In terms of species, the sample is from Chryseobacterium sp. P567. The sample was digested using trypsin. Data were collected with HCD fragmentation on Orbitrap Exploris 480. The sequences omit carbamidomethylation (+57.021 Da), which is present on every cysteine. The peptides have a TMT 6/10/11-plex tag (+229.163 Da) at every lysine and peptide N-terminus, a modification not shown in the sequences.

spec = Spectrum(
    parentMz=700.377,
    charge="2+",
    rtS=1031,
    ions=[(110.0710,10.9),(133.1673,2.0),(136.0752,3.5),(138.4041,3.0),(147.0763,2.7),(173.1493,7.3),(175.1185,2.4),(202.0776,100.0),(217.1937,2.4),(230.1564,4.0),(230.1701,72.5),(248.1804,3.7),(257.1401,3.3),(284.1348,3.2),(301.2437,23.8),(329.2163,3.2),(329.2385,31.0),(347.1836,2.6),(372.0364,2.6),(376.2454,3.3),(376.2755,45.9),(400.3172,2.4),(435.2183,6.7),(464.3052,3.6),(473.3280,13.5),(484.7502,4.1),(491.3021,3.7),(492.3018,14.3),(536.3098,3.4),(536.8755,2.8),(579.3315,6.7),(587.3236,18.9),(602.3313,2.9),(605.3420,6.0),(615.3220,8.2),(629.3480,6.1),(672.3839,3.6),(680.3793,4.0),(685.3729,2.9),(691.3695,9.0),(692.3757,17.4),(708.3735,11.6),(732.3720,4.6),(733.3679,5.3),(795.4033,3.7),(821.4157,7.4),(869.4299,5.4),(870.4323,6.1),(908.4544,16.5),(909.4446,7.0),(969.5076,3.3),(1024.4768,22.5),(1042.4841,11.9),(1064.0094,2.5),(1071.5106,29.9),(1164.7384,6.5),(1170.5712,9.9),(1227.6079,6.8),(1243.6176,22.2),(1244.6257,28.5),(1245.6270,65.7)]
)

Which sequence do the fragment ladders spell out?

At charge 2+, a precursor m/z of 700.377 gives a neutral mass of 1398.739 Da.

The y series goes from the C-terminus, and its starting value is water plus a proton (19.018):
y1 376.2755: +357.2577 = K(+229.16)
y2 491.3021: +115.0266 = D
y3 605.3420: +114.0399 = N
y4 692.3757: +87.0337 = S
y5 821.4157: +129.0400 = E
y6 908.4544: +87.0387 = S
y7 1071.5106: +163.0562 = Y
Delta (MH+ - last y): 328.24 = V with the terminal +229.16

b series, N-terminal end first, starting from the mass of a proton (1.007):
b1 329.2385: +328.2312 = V with the terminal +229.16
b2 492.3018: +163.0633 = Y
b3 579.3315: +87.0297 = S
b4 708.3735: +129.0420 = E
b5 795.4033: +87.0298 = S
b6 909.4446: +114.0413 = N
b7 1024.4768: +115.0322 = D
Last b ion to MH+ minus water: 357.26 = K(+229.16)

With a calculated mass of 1398.740 Da, VYSESNDK is the matched peptide.

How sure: 99%
Fragment ions: 230.1701 (intact tag) | 376.2755 (y1) | 329.2385 (b1) | 1071.5106 (y7) | 301.2437 (a1) | 1024.4768 (b7) | 587.3236 (y3-H2O) | 692.3757 (y4) | 908.4544 (y6) | 492.3018 (b2) | 708.3735 (b4) | 691.3695 (parent-H2O^2) | 821.4157 (y5) | 909.4446 (b6) | 579.3315 (b3) | 605.3420 (y3) | 680.3793 (a4) | 795.4033 (b5) | 491.3021 (y2) | 464.3052 (a2) | 136.0752 (immonium Y)